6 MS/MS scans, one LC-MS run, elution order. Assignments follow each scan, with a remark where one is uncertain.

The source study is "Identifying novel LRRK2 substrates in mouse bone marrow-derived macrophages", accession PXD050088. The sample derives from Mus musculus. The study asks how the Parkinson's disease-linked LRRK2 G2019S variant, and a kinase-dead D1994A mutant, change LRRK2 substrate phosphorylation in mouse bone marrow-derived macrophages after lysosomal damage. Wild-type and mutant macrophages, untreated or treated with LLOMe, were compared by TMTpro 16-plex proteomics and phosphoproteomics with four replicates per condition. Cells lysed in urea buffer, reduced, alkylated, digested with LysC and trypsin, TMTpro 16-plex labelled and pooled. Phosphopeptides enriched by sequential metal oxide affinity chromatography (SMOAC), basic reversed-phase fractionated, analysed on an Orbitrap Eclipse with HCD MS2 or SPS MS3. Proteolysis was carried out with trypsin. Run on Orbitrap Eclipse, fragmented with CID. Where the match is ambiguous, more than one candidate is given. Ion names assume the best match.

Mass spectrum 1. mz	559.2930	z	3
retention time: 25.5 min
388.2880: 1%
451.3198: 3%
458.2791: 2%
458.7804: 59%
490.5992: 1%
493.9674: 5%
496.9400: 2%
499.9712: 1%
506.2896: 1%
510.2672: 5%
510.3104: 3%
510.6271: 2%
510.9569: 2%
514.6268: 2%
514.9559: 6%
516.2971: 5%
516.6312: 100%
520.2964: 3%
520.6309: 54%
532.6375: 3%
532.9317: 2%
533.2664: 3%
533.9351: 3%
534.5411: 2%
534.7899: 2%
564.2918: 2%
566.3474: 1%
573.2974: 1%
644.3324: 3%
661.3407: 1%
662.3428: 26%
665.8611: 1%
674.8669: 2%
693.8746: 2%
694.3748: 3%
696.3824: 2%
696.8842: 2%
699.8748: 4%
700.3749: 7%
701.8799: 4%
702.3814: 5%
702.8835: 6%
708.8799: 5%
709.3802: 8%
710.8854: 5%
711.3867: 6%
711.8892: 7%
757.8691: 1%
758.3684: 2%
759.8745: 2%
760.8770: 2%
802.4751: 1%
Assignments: 451.3198 is y_1, 458.7804 is y_5^2, 506.2896 is b_2, 533.2664 is y_6-18^2, 564.2918 is b_8-98^2, 566.3474 is y_2, 662.3428 is b_4-98, 802.4751 is y_4-17
Candidate: (+304.21)-SNSS(+79.97)PPRDK(+304.21) (confidence 75%); or (+304.21)-SNS(+79.97)SPPRDK(+304.21) (confidence 20%)
Same sequence; the site is what is uncertain.

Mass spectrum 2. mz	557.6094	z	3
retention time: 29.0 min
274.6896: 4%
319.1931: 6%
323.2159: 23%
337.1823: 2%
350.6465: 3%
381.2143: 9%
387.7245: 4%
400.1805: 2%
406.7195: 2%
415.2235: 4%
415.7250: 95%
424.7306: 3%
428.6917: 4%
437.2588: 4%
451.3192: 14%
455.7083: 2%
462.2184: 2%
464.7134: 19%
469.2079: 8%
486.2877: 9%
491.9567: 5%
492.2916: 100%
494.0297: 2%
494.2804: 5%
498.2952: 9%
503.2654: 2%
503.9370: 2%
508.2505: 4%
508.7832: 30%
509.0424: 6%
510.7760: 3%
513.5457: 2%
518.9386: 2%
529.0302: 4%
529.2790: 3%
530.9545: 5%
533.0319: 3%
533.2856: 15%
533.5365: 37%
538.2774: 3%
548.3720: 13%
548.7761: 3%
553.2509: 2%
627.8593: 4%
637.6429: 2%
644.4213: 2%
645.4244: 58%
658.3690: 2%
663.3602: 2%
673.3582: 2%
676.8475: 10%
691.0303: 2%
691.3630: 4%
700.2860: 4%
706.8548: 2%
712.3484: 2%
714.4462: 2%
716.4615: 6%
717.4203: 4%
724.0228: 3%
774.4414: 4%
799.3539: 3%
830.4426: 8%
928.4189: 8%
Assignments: 274.6896 is y_2^2, 323.2159 is y_3^2, 381.2143 is b_5-98^2, 406.7195 is y_4^2, 451.3192 is y_1, 464.7134 is b_6-98^2, 548.3720 is y_2, 645.4244 is y_3, 714.4462 is y_4-98, 928.4189 is b_6-98
Candidate: (+304.21)-SRSGS(+79.97)S(+79.97)PPK(+304.21) (confidence 40%); or (+304.21)-S(+79.97)RSGSS(+79.97)PPK(+304.21) (confidence 35%); or (+304.21)-SRS(+79.97)GSS(+79.97)PPK(+304.21) (confidence 25%)
Same sequence; the site is what is uncertain.

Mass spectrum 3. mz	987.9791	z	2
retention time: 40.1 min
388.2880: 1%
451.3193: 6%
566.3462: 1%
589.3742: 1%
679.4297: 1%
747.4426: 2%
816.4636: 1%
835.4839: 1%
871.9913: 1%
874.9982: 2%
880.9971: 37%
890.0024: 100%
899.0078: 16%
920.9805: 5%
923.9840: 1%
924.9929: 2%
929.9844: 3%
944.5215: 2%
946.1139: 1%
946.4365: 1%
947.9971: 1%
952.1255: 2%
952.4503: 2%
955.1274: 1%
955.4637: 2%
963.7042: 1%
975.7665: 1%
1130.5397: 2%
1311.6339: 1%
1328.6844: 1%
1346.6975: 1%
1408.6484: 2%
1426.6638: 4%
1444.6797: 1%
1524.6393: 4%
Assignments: 451.3193 is y_1, 566.3462 is y_2, 589.3742 is b_2, 679.4297 is y_3, 747.4426 is b_4, 816.4636 is b_5-98, 835.4839 is y_5-98, 944.5215 is b_6-98, 1130.5397 is y_7-98, 1311.6339 is b_9-98, 1426.6638 is b_10-98, 1524.6393 is b_10
Candidate: (+304.21)-QRSAS(+79.97)QS(+79.97)SLDK(+304.21) (confidence 50%); or (+304.21)-QRSAS(+79.97)QSS(+79.97)LDK(+304.21) (confidence 40%)
Same sequence; the site is what is uncertain.

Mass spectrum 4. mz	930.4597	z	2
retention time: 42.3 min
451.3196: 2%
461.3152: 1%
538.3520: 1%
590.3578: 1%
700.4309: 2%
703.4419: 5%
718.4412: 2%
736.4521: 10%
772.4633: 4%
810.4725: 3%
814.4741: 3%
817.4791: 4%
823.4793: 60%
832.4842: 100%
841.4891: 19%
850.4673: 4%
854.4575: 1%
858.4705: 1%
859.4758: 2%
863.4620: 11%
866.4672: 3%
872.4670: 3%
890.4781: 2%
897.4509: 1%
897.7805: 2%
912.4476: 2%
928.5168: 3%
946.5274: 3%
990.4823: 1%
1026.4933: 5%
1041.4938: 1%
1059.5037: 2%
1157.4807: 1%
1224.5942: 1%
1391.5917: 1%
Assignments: 451.3196 is y_1, 461.3152 is b_1, 538.3520 is y_2, 590.3578 is b_2, 703.4419 is b_3, 718.4412 is y_4-18, 736.4521 is y_4, 772.4633 is b_4-98, 990.4823 is y_6, 1026.4933 is b_6-98, 1059.5037 is y_7-98, 1157.4807 is y_7, 1224.5942 is b_8-98, 1391.5917 is b_9-18
Candidate: (+304.21)-REIS(+79.97)SS(+79.97)PTSK(+304.21) (confidence 65%); or (+304.21)-REIS(+79.97)S(+79.97)SPTSK(+304.21) (confidence 15%); or (+304.21)-REISS(+79.97)S(+79.97)PTSK(+304.21) (confidence 5%)
Same sequence; the site is what is uncertain.

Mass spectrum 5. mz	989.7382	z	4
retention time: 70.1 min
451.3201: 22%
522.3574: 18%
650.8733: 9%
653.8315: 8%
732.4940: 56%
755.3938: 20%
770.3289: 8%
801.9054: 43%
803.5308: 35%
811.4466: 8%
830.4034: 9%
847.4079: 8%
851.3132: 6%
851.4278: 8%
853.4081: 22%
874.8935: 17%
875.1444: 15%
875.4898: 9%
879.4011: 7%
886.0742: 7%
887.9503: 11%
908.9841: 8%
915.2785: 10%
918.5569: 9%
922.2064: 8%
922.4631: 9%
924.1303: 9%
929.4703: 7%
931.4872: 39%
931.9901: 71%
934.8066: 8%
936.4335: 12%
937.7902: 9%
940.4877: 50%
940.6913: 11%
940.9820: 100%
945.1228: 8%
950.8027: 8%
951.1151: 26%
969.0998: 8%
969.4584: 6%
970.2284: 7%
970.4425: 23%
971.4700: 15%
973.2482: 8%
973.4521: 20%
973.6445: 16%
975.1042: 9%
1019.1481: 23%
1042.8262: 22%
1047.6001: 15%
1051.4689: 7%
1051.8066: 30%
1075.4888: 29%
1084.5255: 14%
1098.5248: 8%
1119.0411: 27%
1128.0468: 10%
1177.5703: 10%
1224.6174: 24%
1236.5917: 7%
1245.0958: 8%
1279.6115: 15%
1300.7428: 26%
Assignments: 451.3201 is y_1, 522.3574 is y_2, 650.8733 is y_10^2, 653.8315 is b_9^2, 732.4940 is y_4, 801.9054 is b_12^2, 803.5308 is y_5, 830.4034 is b_21^3, 851.4278 is y_13^2, 879.4011 is b_5, 886.0742 is b_22^3, 918.5569 is y_6, 970.4425 is b_25^3, 1047.6001 is y_7, 1051.8066 is b_27^3, 1075.4888 is b_28^3, 1084.5255 is b_18^2, 1119.0411 is b_19-18^2, 1128.0468 is b_19^2, 1177.5703 is y_20^2, 1236.5917 is b_21-17^2, 1245.0958 is b_21^2, 1279.6115 is b_22-98^2, 1300.7428 is y_10
Candidate: (+304.21)-SDNEETLGRPAQPPNAGESPHS(+79.97)PGVEDAPIAK(+304.21) (confidence 50%); or (+304.21)-SDNEETLGRPAQPPNAGES(+79.97)PHSPGVEDAPIAK(+304.21) (confidence 40%)
Same sequence; the site is what is uncertain.

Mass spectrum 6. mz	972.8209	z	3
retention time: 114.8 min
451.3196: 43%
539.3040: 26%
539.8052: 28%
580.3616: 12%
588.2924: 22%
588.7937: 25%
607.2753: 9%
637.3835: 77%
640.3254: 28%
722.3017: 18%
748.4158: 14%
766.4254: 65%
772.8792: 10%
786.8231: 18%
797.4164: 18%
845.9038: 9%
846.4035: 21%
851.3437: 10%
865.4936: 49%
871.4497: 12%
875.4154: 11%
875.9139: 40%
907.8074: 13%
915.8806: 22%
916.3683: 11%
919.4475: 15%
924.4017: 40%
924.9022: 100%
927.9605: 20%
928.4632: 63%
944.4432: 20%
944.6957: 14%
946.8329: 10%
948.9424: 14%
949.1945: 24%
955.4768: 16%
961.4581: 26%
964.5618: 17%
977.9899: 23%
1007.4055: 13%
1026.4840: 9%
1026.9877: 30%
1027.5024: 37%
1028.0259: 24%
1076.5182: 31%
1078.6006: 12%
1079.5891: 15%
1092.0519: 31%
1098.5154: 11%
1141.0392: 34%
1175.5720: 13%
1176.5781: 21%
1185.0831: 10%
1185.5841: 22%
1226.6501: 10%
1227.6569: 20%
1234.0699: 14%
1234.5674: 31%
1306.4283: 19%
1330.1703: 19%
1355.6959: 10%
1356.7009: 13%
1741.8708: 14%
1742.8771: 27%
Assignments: 451.3196 is y_1, 539.3040 is b_7-98^2, 539.8052 is b_7-98^2+i, 580.3616 is y_2, 588.2924 is b_7^2, 588.7937 is b_7^2+i, 637.3835 is y_3, 748.4158 is y_4-18, 766.4254 is y_4, 845.9038 is b_12^2, 865.4936 is y_5, 871.4497 is y_13^2, 927.9605 is b_14-98^2, 964.5618 is y_6, 1026.4840 is b_15^2, 1079.5891 is y_7, 1175.5720 is b_7, 1226.6501 is y_8, 1355.6959 is y_9, 1356.7009 is y_9+i, 1741.8708 is y_13, 1742.8771 is y_13+i
Candidate: (+304.21)-YLRS(+79.97)VGDGETVEFDVVEGEK(+304.21) (confidence 80%); or (+304.21)-Y(+79.97)LRSVGDGETVEFDVVEGEK(+304.21) (confidence 15%)
Same sequence; the site is what is uncertain.